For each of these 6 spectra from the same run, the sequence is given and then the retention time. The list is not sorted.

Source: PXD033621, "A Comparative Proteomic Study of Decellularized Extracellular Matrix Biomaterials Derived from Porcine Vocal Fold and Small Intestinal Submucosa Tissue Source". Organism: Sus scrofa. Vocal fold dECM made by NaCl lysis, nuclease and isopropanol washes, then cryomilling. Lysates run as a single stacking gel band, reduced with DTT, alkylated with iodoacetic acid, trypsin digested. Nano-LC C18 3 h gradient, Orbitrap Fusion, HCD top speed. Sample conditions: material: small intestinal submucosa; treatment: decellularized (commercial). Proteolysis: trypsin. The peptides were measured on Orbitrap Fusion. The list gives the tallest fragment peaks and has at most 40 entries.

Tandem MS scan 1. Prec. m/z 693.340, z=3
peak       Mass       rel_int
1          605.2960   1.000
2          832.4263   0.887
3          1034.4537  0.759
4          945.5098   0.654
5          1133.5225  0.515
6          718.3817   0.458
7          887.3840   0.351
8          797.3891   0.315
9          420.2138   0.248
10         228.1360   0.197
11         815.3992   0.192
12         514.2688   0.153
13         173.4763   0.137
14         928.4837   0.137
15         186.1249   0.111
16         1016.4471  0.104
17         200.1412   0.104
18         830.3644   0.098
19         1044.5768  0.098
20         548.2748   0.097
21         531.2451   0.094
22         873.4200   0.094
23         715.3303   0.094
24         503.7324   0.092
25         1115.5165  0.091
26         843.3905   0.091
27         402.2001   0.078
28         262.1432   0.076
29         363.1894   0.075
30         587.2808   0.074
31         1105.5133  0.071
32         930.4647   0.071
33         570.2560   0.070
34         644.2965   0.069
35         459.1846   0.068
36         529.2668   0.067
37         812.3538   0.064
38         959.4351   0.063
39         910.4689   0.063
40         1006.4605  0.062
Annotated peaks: 262.1432: y2 +DK, 363.1894: y3 +T, 420.2138: y4 +G, 548.2748: y5 +Q, 605.2960: y6 +G, 718.3817: y7 +L, 832.4263: y8 +N, 945.5098: y9 +I, 1044.5768: y10 +V, 186.1249: b2 +GK, 529.2668: b5 +IDD, 644.2965: b6 +D, 715.3303: b7 +A, 830.3644: b8 +D, 887.3840: b9 +G, 1034.4537: b10 +F, 1133.5225: b11 +V, 402.2001: y4-18, 531.2451: y5-17, 587.2808: y6-18, 815.3992: y8-17, 928.4837: y9-17, 812.3538: b8-18, 1016.4471: b10-18, 1115.5165: b11-18, 1006.4605: a10, 200.1412: int. IN-28, 228.1360: int. IN
Shortlist:
1. GKIDDDADGFVINLGQGTDK, probability 99%
Eluted at 74.5 min

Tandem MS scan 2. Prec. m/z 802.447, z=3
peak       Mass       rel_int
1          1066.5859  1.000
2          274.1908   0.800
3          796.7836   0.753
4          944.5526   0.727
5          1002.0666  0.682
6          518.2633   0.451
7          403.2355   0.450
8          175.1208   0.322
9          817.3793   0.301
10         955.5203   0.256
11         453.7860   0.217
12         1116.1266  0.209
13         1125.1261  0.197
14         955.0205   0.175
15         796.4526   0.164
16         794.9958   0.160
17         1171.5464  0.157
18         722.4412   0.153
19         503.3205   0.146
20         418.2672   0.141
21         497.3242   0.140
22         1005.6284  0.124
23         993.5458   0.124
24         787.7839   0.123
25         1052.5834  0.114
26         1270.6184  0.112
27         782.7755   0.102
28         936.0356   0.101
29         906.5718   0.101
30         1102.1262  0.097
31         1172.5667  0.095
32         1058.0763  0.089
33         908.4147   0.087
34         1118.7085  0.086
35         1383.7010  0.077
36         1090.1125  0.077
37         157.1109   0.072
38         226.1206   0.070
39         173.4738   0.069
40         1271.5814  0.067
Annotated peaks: 175.1208: y1 +R, 274.1908: y2 +V, 403.2355: y3 +E, 518.2633: y4 +D, 817.3793: y7 +PSD, 955.0205: y17^2, 1125.1261: y21^2, 497.3242: b5, 722.4412: b7 +PQ, 418.2672: b8^2 +I, 906.5718: b9 +A, 453.7860: b9^2, 1005.6284: b10 +V, 503.3205: b10^2, 1118.7085: b11 +L, 794.9958: b15^2, 944.5526: b18^2 +PSD, 1002.0666: b19^2 +D, 1066.5859: b20^2 +E, 1116.1266: b21^2 +V, 157.1109: y1-18, 1171.5464: y10-17, 1270.6184: y11-17, 1383.7010: y12-17, 936.0356: b18-17^2, 993.5458: b19-17^2, 1058.0763: b20-17^2, 796.4526: precursor-18^3, 796.7836: precursor-17^3, 226.1206: int. PQ, 955.5203: y17^2 iso1
Shortlist:
1. RALGVPQIAVLVTNRPSDDEVR, probability 99%
Eluted at 71.8 min

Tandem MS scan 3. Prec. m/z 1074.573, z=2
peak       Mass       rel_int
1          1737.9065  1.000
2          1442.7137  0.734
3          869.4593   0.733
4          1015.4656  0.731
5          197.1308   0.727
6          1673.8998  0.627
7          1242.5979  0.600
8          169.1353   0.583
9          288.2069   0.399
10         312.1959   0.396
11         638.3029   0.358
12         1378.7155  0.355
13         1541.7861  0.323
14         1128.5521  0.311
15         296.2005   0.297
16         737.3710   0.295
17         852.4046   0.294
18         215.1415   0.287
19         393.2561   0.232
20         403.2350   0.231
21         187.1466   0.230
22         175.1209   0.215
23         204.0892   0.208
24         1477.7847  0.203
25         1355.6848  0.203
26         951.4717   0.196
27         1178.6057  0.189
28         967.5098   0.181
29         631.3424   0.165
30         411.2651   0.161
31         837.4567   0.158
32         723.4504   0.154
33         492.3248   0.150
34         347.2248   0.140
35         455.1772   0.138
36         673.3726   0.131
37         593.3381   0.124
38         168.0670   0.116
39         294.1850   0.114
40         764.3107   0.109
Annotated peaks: 175.1209: y1 +R, 638.3029: y6, 737.3710: y7 +V, 852.4046: y8 +D, 1015.4656: y9 +Y, 1128.5521: y10 +I, 1242.5979: y11 +N, 1355.6848: y12 +L, 1442.7137: y13 +S, 1541.7861: y14 +V, 1737.9065: y16 +PV, 869.4593: y16^2, 967.5098: y18^2 +PV, 215.1415: b2 +TL, 312.1959: b3 +P, 411.2651: b4 +V, 673.3726: y7-64, 951.4717: y9-64, 1378.7155: y13-64, 1477.7847: y14-64, 1673.8998: y16-64, 837.4567: y16-64^2, 197.1308: b2-18, 294.1850: b3-18, 393.2561: b4-18, 187.1466: a2, 296.2005: int. VPV, 492.3248: int. PVPVV
Shortlist:
1. TLPVPVVSLNIYDVGSTAM[+15.9949]R, probability 99%
Eluted at 98.1 min

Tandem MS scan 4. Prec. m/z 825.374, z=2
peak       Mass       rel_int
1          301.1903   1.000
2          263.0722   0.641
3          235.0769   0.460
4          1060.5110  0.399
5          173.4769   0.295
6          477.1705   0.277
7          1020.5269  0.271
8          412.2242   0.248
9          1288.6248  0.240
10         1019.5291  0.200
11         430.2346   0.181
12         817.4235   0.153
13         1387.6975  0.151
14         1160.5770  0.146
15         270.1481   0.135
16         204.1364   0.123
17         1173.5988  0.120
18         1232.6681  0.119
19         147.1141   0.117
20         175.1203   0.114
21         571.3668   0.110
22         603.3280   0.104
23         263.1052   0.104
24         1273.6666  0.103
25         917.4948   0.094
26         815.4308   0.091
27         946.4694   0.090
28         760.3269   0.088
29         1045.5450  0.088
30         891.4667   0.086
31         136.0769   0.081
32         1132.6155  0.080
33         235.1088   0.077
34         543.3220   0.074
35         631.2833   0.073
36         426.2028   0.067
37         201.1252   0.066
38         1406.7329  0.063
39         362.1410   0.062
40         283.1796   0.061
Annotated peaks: 147.1141: y1 +K, 204.1364: y2 +G, 301.1903: y3 +P, 430.2346: y4 +E, 543.3220: y5 +L, 817.4235: y7 +C[+58.0055]L, 946.4694: y8 +E, 1060.5110: y9 +N, 1173.5988: y10 +I, 1288.6248: y11 +D, 1387.6975: y12 +V, 263.0722: b2 +TC[+58.0055], 362.1410: b3 +V, 477.1705: b4 +D, 283.1796: y3-18, 412.2242: y4-18, 235.0769: a2
Shortlist:
1. TC[+58.0055]VDINEC[+58.0055]LLEPGK, probability 99%
Eluted at 80.5 min

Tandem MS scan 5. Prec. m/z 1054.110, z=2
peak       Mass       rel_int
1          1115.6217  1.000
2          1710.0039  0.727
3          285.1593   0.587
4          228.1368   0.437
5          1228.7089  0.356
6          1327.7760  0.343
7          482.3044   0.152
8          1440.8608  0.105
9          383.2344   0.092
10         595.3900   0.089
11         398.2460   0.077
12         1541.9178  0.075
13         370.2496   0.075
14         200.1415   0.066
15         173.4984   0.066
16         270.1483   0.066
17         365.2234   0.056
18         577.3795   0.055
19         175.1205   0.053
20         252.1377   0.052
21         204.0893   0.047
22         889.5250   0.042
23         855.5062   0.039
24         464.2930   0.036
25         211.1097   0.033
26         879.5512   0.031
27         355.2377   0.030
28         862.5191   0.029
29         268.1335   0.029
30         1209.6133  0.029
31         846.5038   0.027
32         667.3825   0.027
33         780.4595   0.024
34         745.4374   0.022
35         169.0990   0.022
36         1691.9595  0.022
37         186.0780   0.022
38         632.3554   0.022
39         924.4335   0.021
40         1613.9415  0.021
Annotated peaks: 175.1205: y1 +R, 889.5250: y8, 1115.6217: y10 +PE, 1228.7089: y11 +L, 1327.7760: y12 +V, 1440.8608: y13 +I, 1541.9178: y14 +T, 1710.0039: y16 +PA, 855.5062: y16^2, 228.1368: b2 +NL, 285.1593: b3 +G, 398.2460: b4 +I, 667.3825: b7 +PAT, 879.5512: b9 +IV, 846.5038: y16-18^2, 211.1097: b2-17, 268.1335: b3-17, 862.5191: b9-17, 200.1415: a2, 370.2496: a4, 169.0990: int. PA, 252.1377: int. PAT-18, 270.1483: int. PAT, 383.2344: int. IPAT, 482.3044: int. PATIV, 595.3900: int. PATIVL
Shortlist:
1. NLGIPATIVLPESTSLQVVR, probability 99%
Eluted at 97.8 min

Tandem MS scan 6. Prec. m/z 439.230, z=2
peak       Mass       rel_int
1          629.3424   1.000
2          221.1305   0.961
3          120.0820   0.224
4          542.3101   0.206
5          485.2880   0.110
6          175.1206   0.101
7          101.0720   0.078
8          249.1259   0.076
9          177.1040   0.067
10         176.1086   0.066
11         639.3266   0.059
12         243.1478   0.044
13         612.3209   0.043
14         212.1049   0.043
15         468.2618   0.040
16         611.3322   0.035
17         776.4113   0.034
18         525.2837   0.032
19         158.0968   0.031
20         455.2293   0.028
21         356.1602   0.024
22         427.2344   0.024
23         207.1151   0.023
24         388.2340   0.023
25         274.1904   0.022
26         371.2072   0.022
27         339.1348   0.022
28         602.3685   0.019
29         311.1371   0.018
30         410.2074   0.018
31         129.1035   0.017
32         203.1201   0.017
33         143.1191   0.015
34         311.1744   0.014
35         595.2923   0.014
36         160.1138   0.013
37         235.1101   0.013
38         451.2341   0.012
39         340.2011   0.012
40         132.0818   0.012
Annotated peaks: 175.1206: y1 +R, 274.1904: y2 +V, 388.2340: y3 +N, 485.2880: y4 +P, 243.1478: y4^2, 542.3101: y5 +G, 629.3424: y6 +S, 776.4113: y7 +F, 249.1259: b2 +TF, 158.0968: y1-17, 371.2072: y3-17, 468.2618: y4-17, 525.2837: y5-17, 611.3322: y6-18, 612.3209: y6-17, 221.1305: a2, 207.1151: int. FS-28, 212.1049: int. PN, 235.1101: int. FS, 311.1744: int. PNV, 356.1602: int. SGPN, 120.0820: imm F
Shortlist:
1. TFSGPNVR, probability 99%
Eluted at 37.2 min